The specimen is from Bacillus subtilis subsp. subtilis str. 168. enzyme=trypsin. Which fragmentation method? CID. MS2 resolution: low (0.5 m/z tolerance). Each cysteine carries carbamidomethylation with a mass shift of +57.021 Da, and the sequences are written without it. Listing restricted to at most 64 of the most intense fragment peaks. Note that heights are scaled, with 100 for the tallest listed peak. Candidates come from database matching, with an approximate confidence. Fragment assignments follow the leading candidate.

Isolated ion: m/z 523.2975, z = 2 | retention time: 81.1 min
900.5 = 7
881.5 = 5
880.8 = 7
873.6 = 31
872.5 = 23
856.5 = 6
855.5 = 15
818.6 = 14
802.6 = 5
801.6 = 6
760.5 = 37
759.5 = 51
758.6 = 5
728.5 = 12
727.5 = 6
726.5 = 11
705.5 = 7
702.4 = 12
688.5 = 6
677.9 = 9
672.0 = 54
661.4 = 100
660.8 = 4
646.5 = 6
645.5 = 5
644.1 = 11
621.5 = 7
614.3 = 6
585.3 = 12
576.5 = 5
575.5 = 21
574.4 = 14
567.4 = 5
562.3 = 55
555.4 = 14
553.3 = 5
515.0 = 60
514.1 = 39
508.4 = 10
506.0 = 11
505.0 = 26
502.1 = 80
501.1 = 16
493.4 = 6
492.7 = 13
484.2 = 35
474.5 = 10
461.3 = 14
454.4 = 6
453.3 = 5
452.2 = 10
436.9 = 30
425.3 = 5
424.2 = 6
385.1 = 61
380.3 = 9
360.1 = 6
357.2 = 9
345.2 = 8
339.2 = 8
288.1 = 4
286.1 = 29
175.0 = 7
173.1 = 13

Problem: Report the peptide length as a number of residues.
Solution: Residue count: 9.

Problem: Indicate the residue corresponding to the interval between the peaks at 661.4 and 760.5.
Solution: Measured gap 99.1 versus residue mass 99.1: a match to valine (V).

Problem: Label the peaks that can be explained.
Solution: 461.3 is y4, 562.3 is y5, 661.4 is y6, 760.5 is y7, 873.6 is y8, 173.1 is b1, 286.1 is b2, 385.1 is b3, 484.2 is b4, 585.3 is b5, 567.4 is b5-H2O, 881.5 is b8-H2O, 357.2 is a3, 514.1 is precursor-H2O²⁺

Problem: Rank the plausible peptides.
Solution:
1) (carb)-ELVVTNSIK 0.90

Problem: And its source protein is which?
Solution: Ribose-phosphate pyrophosphokinase (prs, P14193), residues 272 to 280.

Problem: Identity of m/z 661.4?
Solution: Assignment for m/z 661.4: y6, i.e. the last 6 residues (VTNSIK), charge 1+.